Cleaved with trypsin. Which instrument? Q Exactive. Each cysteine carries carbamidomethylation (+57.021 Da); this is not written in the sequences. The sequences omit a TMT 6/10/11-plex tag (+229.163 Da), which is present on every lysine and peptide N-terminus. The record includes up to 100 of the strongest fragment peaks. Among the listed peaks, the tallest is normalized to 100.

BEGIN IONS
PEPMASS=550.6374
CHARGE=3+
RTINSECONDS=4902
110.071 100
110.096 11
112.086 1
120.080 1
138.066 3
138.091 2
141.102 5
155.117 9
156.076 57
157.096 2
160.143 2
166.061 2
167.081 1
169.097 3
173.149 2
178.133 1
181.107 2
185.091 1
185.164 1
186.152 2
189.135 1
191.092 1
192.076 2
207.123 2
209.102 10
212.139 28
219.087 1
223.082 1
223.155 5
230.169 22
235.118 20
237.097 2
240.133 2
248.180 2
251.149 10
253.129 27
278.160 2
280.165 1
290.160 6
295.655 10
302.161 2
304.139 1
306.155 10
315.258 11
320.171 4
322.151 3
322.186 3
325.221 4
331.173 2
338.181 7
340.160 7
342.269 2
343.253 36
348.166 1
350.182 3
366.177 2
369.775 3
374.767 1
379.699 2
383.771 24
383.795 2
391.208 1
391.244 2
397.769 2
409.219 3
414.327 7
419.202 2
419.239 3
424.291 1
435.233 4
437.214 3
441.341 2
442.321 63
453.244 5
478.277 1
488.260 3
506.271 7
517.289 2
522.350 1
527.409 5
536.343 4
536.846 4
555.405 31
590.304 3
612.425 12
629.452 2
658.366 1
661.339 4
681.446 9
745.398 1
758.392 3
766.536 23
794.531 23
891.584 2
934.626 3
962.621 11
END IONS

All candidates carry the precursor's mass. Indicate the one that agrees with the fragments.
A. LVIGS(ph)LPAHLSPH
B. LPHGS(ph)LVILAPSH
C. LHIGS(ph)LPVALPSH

Candidate A: LVIGS(ph)LPAHLSPH.

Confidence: secure
Explained peaks: 110.07 (H immonium), 138.07 (y_1-H2O), 141.10 (int PA-CO), 156.08 (y_1), 157.10 (int SP-CO), 167.08 (int SP-H2O), 169.10 (int PA), 181.11 (int AH-CO), 185.09 (int SP), 209.10 (int AH), 223.16 (int HL-CO), 230.17 (whole tag), 235.12 (y_2-H2O), 251.15 (int HL), 253.13 (y_2), 295.66 (y_5++), 306.16 (int PAH), 315.26 (a_1), 320.17 (int HLS-H2O), 322.15 (y_3-H2O), 322.19 (int AHL), 331.17 (y_6++), 338.18 (int HLS), 340.16 (y_3), 343.25 (b_1), 379.70 (y_7++), 409.22 (int AHLS), 414.33 (a_2), 419.24 (int LPAH), 435.23 (y_4-H2O), 442.32 (b_2), 453.24 (y_4), 506.27 (int PAHLS), 527.41 (a_3), 555.41 (b_3), 590.30 (y_5), 612.43 (b_4), 661.34 (y_6), 681.45 (b_5-H3PO4), 758.39 (y_7), 794.53 (b_6-H3PO4), 891.58 (b_7-H3PO4), 962.62 (b_8-H3PO4)